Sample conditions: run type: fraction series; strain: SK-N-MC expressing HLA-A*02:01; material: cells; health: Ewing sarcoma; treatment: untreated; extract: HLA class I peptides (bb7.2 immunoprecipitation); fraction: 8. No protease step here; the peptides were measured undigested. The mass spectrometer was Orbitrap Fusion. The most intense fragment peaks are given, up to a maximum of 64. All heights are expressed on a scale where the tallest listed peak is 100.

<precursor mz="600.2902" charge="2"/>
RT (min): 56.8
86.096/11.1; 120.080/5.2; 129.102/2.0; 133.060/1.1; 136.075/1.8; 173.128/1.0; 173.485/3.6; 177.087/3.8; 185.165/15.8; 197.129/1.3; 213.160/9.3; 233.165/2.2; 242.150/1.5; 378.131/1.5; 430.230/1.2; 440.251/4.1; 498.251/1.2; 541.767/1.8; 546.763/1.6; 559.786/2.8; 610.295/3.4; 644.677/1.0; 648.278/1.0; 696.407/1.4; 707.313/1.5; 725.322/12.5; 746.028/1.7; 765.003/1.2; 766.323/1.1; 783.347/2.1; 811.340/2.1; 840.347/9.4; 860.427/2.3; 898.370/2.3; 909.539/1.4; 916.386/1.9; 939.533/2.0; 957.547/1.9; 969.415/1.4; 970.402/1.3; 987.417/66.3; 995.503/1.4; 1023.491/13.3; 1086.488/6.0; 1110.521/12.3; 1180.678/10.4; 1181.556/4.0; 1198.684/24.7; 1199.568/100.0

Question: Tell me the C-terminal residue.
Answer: That is alanine (A).

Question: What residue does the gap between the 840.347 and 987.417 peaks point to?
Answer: Gap of 147.070 observed, consistent with residue mass 147.068 for phenylalanine (F).

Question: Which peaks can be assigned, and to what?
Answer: 177.087 y2; 610.295 y5; 725.322 y6; 840.347 y7; 987.417 y8; 1086.488 y9; 213.160 b2; 860.427 b7; 1023.491 b8; 1110.521 b9; 707.313 y6-H2O; 969.415 y8-H2O; 546.763 b9-H2O 2+; 185.165 a2; 1199.568 precursor; 378.131 internal-FDD; 86.096 imm L/I; 120.080 imm F; 136.075 imm Y

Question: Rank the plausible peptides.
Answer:
1. LVFDDRNYSA, 0.99

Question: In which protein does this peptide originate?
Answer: AF4/FMR2 family member 4 (AFF4, Q9UHB7), residues 906 to 915.

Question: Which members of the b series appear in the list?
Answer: b2, b7, b8 and b9.

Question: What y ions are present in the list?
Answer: y2, y5, y6, y7, y8 and y9.